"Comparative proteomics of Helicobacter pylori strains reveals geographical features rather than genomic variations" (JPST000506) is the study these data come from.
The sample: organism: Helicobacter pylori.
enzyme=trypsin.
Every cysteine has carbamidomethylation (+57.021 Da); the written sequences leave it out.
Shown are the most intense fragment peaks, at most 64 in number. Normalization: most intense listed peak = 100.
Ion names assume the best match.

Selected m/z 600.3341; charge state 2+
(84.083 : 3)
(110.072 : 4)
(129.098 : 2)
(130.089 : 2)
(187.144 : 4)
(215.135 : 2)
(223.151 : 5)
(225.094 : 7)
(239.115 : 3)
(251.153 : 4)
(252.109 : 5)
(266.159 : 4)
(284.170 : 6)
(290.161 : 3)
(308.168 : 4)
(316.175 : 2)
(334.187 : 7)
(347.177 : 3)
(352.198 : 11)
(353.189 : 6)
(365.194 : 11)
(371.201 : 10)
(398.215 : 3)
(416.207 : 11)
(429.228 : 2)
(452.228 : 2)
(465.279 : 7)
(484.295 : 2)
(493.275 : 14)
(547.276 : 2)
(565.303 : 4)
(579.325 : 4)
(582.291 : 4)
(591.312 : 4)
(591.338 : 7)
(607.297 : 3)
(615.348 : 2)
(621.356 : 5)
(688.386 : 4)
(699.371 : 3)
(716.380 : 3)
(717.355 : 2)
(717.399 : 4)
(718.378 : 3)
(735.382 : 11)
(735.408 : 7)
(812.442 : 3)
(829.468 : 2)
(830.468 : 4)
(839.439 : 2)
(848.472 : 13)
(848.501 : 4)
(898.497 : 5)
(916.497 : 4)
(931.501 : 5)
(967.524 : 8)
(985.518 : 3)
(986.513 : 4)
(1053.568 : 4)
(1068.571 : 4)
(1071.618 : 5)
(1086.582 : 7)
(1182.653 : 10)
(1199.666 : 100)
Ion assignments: 284.170 [y2] | 371.201 [y3] | 484.295 [y4] | 621.356 [y5] | 735.382 [y6] | 848.472 [y7] | 985.518 [y8] | 493.275 [y8^2] | 1086.582 [y9] | 215.135 [b2] | 352.198 [b3] | 465.279 [b4] | 579.325 [b5] | 290.161 [b5^2] | 716.380 [b6] | 829.468 [b7] | 916.497 [b8] | 1053.568 [b9] | 266.159 [y2-18] | 353.189 [y3-18] | 830.468 [y7-18] | 967.524 [y8-18] | 1068.571 [y9-18] | 334.187 [b3-18] | 812.442 [b7-17] | 898.497 [b8-18] | 187.144 [a2] | 688.386 [a6] | 591.338 [precursor-18^2] | 1199.666 [precursor] | 365.194 [internal-HIN] | 110.072 [Imm-H] | 986.513 [y8 M+1]
Peptide: LTHINHISHK, 99%
PTMs: none
Molecular formula: C53H86N18O14
Precursor mass error: -2.9 ppm
Bonds covered: 9 of 9
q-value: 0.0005
Observed mass: 1198.654 Da
Stretches of unproven order: none